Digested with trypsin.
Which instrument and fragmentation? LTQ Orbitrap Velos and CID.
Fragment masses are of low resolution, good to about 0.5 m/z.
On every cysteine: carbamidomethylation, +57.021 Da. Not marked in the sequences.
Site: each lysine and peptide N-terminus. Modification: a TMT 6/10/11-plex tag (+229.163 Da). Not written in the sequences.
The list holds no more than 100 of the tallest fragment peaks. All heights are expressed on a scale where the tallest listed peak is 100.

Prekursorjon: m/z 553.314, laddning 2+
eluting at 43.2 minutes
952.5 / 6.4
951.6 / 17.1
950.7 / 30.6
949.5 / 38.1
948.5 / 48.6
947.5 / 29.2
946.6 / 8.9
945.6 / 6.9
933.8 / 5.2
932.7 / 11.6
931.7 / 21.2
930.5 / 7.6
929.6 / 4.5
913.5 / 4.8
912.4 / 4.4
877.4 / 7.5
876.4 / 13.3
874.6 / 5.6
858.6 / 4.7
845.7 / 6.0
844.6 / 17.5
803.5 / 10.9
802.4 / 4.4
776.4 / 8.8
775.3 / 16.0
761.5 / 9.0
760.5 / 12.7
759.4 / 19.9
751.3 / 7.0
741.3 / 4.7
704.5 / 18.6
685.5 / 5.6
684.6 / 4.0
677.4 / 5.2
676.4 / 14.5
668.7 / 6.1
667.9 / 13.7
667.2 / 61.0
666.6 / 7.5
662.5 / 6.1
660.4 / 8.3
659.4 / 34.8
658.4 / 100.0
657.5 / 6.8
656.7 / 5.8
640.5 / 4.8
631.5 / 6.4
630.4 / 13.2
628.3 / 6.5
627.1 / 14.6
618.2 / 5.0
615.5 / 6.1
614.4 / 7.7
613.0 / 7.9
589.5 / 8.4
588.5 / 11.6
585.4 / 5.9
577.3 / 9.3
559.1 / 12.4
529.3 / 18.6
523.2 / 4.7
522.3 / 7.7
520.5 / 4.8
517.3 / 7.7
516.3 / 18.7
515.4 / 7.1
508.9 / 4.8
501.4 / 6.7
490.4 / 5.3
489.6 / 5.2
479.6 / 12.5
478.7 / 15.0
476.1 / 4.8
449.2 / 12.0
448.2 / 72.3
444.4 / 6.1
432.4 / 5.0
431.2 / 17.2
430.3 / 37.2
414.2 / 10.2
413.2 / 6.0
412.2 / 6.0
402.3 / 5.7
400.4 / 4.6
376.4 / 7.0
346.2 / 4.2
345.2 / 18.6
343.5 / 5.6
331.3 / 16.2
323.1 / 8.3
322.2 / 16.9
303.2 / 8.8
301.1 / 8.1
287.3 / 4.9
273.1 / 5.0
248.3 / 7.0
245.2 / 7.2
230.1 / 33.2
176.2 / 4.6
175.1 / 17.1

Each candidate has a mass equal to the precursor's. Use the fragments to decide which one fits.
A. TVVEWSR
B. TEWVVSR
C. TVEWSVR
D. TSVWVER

A; TVVEWSR.

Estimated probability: 99%
Peaks accounted for:
175.1	y(1)
245.2	y(2)-17
303.2	a(1)
331.3	b(1)
402.3	a(2)
412.2	b(2)-18
430.3	b(2)
448.2	y(3)
449.2	y(3) iso1
501.4	a(3)
529.3	b(3)
577.3	y(4)
630.4	a(4)
640.5	b(4)-18
658.4	b(4)
659.4	b(4) iso1
676.4	y(5)
677.4	y(5) iso1
775.3	y(6)
776.4	y(6) iso1
913.5	b(6)-18